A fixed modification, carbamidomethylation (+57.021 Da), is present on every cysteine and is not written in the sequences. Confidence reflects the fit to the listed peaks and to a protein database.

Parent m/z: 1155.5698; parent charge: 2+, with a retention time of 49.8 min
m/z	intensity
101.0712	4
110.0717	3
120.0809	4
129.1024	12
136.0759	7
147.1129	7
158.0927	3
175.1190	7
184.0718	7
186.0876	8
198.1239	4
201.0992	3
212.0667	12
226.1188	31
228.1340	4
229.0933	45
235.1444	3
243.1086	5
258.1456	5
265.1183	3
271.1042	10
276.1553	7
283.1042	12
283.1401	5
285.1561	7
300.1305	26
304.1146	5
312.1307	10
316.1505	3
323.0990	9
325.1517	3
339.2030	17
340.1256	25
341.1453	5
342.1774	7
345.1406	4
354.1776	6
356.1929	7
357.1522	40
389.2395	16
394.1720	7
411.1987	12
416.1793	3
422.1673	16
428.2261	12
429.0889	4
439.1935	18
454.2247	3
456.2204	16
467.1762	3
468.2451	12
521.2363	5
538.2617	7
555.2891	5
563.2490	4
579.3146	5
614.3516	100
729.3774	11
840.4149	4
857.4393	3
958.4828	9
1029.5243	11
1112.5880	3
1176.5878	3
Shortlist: {"NNAGVVYTSDLFATQDPQIEK": "secure, 99%"}
Modified residues: none
Molecular formula: C101H156N26O36
Calculated monoisotopic mass: 2309.1176 Da
Precursor error: +3.2 ppm
Matched intensity: 80%
Protein match: Estradiol 17-beta-dehydrogenase 11 (HSD17B11, Q8NBQ5)
Protein positions: 119-139
Taxon: Homo sapiens
Assigned peaks: 101.07 imm(Q), 120.08 imm(F), 129.10 y_1-H2O, 136.08 imm(Y), 147.11 y_1, 158.09 internal-NA-CO, 186.09 internal-NA, 198.12 internal-PQ-CO, 201.10 a_2, 212.07 b_2-NH3, 226.12 internal-PQ, 228.13 internal-AGV, 229.09 b_2, 243.11 internal-NAG, 258.15 y_2-H2O, 265.12 internal-YT, 276.16 y_2, 283.10 b_3-NH3, 300.13 b_3, 304.11 internal-TSD, 316.15 internal-SDL, 339.20 internal-PQI, 340.13 b_4-NH3, 341.15 internal-QDP, 342.18 internal-NAGV, 345.14 internal-TQD, 357.15 b_4, 389.24 y_3, 416.18 internal-ATQD, 428.23 a_5, 439.19 b_5-NH3, 456.22 b_5, 467.18 internal-YTSD, 468.25 internal-PQIE, 538.26 b_6-NH3, 555.29 b_6, 614.35 y_5, 729.38 y_6, 840.41 y_7-NH3, 857.44 y_7, 958.48 y_8, 1029.52 y_9, 1176.59 y_10

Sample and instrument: Sample source (organism): Homo sapiens. Sample conditions: clinical group: histologically normal; time: adult; material: monocytes; extract: basic reversed-phase peptide fractionation; method: basic reversed-phase fractionation, LTQ Orbitrap Velos; fraction: 05. The method of fragmentation was HCD.